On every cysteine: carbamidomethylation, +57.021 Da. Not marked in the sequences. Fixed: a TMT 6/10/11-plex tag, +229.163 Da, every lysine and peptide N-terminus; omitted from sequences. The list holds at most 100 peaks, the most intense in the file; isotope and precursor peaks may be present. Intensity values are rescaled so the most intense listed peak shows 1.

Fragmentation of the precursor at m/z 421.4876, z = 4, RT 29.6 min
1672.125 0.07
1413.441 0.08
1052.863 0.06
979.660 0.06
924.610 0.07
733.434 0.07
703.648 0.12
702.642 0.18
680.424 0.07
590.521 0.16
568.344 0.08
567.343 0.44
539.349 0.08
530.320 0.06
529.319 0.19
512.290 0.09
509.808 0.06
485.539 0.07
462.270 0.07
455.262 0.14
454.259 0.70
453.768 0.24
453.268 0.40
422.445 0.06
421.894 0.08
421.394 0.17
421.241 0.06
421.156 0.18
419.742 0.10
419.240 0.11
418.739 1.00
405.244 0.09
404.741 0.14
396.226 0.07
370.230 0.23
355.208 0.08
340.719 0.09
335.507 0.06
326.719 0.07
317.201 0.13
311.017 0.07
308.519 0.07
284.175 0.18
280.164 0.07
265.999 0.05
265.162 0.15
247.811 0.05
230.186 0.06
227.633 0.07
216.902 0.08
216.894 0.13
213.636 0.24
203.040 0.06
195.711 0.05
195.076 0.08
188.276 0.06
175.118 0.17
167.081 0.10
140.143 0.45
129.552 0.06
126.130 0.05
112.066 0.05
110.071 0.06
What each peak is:
| m/z | ion |
|---|---|
| 110.07 | imm. H |
| 126.13 | reporter ion |
| 175.12 | y_1 |
| 227.63 | b_2++ |
| 265.16 | y_4++ |
| 284.18 | b_3++ |
| 317.20 | b_1 |
| 340.72 | b_4++ |
| 355.21 | PTR internal |
| 370.23 | y_6++ |
| 404.74 | y_7-H3PO4++ |
| 405.24 | y_7-H3PO4++ isotope |
| 453.27 | y_8-H3PO4++ |
| 453.77 | y_8-H3PO4++ isotope |
| 454.26 | b_2 |
| 455.26 | b_2 isotope |
| 509.81 | y_9-H3PO4++ |
| 512.29 | y_4-NH3 |
| 529.32 | y_4 |
| 530.32 | y_4 isotope |
| 539.35 | a_3 |
| 567.34 | b_3 |
| 568.34 | b_3 isotope |
| 680.42 | b_4 |
Putative IDs:
1. SHLIPS[+79.9663]PLPTRR (0.99)
PTMs: phosphorylation on S6 | Molecular formula: C69[13C]4H125N21[15N]O21P | Monoisotopic mass: 1681.9232 Da | Intensity explained: 46% | Bond coverage: 7 of 11 | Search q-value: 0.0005 | Protein match: Calcium-regulated heat-stable protein 1 (carhsp1, A0A8M1PFD0) | Position in protein: 57-68 | Precursor neutral mass: 1681.921 Da

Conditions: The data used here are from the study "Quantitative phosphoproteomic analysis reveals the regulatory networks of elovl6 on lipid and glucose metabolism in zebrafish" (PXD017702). The sample is from Danio rerio. Conditions of this sample: material: liver; extract: IMAC phosphopeptide enrichment; tmt mix: wild type and elovl6 knockout livers. The proteins were cleaved with trypsin. The fragmentation method was HCD, and the measurements were made on Q Exactive Plus.